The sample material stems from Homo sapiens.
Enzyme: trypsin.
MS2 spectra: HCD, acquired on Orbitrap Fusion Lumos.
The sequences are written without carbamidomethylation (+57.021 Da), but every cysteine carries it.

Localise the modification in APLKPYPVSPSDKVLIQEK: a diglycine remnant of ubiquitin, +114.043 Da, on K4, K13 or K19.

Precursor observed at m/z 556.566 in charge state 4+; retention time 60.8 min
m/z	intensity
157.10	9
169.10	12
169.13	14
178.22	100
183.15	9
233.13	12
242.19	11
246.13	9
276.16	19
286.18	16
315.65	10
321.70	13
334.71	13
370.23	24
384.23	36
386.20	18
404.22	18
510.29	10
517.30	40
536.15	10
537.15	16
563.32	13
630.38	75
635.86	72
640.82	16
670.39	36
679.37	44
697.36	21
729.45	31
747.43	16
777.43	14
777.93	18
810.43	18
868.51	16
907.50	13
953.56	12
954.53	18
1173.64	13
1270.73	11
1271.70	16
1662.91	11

The modification lies on K13, hence APLKPYPVSPSDK[GG]VLIQEK. y2 at 276.16, y5 at 630.38 and y6 at 729.45 can be explained by K13 but not by K19. Agreement with y10 2+ at 635.86, b6 at 670.39 and y11 2+ at 679.37 is found for K13 but not for K4.

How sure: 99%
Fragment annotation: 169.10 -> b2, 242.19 -> LK internal, 276.16 -> y2, 384.23 -> b7 2+, 386.20 -> y3-H2O, 404.22 -> y3, 517.30 -> y4, 630.38 -> y5, 635.86 -> y10 2+, 670.39 -> b6, 679.37 -> y11 2+, 729.45 -> y6, 777.43 -> y13 2+, 777.93 -> y13 2+ M+1, 907.50 -> y15 2+, 953.56 -> b9, 1173.64 -> y9